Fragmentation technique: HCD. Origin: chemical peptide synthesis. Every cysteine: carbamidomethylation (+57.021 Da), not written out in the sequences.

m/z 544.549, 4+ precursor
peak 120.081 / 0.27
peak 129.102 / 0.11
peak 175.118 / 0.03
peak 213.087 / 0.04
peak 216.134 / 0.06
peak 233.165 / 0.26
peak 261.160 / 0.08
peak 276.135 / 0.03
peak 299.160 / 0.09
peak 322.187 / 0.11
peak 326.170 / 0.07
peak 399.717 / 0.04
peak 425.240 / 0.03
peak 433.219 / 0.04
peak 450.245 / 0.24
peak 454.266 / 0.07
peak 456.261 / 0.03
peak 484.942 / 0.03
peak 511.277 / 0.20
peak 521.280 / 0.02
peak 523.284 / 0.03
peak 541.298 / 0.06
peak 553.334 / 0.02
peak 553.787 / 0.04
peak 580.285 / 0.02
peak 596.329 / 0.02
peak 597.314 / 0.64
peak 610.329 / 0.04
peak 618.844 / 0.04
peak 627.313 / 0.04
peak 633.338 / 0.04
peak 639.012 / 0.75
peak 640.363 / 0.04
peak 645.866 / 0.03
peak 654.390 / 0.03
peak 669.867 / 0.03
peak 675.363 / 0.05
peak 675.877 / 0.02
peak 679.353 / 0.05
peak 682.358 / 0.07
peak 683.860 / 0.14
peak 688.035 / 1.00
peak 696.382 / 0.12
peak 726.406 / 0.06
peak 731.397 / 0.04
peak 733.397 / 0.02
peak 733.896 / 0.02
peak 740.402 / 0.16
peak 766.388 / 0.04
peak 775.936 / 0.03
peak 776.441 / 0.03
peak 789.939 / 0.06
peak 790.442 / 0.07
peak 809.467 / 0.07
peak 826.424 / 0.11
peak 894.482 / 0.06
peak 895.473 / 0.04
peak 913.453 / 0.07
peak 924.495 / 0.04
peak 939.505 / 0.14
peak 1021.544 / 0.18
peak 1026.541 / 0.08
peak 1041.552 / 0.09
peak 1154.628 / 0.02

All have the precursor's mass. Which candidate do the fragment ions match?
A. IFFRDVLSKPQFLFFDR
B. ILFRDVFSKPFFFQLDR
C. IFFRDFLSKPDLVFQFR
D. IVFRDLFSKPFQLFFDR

C
Per candidate, the matched b and y ions number 5 for A, 3 for B, 22 for C and 3 for D.

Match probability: 99%
What each peak is: 120.08 -> imm. F, 175.12 -> y1+, 213.09 -> int PD, 216.13 -> int SK, 233.17 -> a2+, 261.16 -> b2+, 276.14 -> int FQ, 299.16 -> y4++, 322.19 -> y2+, 326.17 -> int PDL, 425.24 -> int PDLV, 433.22 -> y3-NH3+, 450.25 -> y3+, 454.27 -> int KPDL, 511.28 -> y8++, 580.29 -> y4-NH3+, 597.31 -> y4+, 610.33 -> y10-NH3++, 618.84 -> y10++, 639.01 -> y15+++, 679.35 -> b5+, 683.86 -> b11++, 688.04 -> y16+++, 696.38 -> y5+, 731.40 -> b12-H2O++, 740.40 -> b12++, 789.94 -> b13++, 790.44 -> b13++ isotope, 809.47 -> y6+, 826.42 -> b6+, 924.50 -> y7+, 939.51 -> b7+, 1021.54 -> y8+, 1026.54 -> b8+, 1154.63 -> b9+